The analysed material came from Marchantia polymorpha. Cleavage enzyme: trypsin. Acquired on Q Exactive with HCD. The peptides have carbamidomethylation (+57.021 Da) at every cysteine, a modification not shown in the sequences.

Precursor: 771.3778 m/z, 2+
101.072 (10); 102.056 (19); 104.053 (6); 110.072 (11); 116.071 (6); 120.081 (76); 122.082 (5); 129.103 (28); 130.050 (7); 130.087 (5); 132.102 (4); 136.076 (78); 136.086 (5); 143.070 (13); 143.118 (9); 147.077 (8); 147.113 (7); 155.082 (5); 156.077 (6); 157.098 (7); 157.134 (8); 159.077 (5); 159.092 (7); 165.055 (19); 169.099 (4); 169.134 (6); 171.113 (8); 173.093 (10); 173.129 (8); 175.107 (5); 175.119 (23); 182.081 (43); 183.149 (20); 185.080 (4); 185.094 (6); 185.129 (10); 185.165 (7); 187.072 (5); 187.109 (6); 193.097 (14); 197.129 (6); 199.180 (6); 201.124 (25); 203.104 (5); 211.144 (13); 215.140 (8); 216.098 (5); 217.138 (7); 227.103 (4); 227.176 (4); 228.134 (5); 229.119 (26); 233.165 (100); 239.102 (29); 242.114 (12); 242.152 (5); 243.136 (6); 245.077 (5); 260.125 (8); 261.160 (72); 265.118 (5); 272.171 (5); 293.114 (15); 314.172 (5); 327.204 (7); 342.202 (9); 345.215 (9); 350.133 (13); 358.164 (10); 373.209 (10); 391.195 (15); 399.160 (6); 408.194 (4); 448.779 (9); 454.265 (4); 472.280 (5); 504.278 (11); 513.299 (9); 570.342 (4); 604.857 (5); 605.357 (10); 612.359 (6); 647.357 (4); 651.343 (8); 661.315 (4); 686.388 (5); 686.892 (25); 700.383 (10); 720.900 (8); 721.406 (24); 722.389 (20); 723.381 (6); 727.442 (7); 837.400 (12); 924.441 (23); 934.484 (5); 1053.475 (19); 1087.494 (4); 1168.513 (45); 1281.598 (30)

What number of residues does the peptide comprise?
Number of residues: 13.

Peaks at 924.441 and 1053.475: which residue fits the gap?
The two peaks differ by 129.034; this matches glutamate (E), residue mass 129.043.

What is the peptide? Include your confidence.
1. LFIDESDAFLSER - 0.99

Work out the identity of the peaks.
175.12 is y1+; 391.20 is y3+; 504.28 is y4+; 651.34 is y5+; 722.39 is y6+; 924.44 is y8+; 1053.48 is y9+; 1168.51 is y10+; 1281.60 is y11+; 261.16 is b2+; 233.17 is a2+; 358.16 is int IDE; 102.06 is immonium E; 120.08 is immonium F

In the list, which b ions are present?
b2.

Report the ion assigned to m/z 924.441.
m/z 924.441, ion y8+, the last 8 residues (SDAFLSER), charge 1+.

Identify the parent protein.
AAA+ ATPase domain-containing protein (AXG93_1154s1590, A0A176WS87), residues 448 to 460; the same sequence is also encoded elsewhere (other genes: 1).